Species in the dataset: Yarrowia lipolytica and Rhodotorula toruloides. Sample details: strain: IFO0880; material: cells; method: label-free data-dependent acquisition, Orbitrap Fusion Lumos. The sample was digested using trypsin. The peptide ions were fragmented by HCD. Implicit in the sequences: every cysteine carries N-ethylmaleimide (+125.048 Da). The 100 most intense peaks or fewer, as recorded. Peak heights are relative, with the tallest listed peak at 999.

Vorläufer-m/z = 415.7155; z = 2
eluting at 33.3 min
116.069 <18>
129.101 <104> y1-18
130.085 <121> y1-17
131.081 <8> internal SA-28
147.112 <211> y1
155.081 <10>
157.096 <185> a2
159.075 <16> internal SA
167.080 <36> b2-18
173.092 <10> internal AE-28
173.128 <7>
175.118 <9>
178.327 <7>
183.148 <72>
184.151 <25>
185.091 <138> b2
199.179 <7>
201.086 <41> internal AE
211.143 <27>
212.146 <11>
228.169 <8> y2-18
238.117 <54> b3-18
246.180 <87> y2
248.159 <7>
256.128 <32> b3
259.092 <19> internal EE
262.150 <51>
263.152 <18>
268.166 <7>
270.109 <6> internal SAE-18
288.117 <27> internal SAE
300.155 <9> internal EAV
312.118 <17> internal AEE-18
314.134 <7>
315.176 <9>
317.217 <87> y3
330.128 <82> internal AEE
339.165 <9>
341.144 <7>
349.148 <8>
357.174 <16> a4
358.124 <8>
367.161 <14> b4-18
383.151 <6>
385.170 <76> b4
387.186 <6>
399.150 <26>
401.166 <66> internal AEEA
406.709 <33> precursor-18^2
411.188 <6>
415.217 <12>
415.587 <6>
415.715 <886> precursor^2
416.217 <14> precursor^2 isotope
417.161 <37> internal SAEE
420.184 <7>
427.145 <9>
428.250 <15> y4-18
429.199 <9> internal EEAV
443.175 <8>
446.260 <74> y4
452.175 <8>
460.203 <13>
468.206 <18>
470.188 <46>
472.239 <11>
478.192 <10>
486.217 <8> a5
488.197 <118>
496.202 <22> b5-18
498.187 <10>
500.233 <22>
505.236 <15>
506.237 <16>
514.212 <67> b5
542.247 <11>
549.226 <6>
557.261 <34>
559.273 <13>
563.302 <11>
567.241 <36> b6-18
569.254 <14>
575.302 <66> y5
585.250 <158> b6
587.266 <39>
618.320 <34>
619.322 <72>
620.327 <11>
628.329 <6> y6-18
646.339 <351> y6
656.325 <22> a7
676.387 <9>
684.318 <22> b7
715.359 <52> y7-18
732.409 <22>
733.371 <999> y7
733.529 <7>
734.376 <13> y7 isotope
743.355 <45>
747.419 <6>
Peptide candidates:
  PSAEEAVK (prob. 0.99)
Chemical formula: C35H59N9O14
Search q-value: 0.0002
Precursor neutral mass: 829.416 Da
Order not shown by the fragments: none